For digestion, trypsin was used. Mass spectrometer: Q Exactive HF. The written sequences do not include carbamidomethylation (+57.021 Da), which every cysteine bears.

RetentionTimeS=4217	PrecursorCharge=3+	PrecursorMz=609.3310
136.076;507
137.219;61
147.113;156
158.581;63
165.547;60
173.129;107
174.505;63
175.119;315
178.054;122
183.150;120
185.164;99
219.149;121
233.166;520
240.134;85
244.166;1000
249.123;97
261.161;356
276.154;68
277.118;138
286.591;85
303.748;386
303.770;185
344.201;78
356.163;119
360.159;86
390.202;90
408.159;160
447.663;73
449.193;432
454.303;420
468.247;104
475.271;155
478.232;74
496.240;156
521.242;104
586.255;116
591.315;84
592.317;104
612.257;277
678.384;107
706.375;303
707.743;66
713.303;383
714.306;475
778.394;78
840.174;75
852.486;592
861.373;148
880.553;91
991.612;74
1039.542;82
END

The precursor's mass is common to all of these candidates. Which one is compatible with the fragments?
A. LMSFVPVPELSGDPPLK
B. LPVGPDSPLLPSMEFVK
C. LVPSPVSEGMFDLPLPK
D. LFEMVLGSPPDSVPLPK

The answer is D. How many b and y ions does each candidate match? 2 for A, 1 for B, 3 for C and 8 for D.

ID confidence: confident
Peak identities:
ion	m/z
y(1)+	147.113
y(2)+	244.166
y(4)+	454.303
y(8)+	852.486
y(9)++	475.271
b(2)+	261.161
b(3)+	390.202
b(4)+	521.242
a(2)+	233.166
internal MVL	344.201
internal EMV	360.159
internal FEM	408.159
internal PPDSV	496.240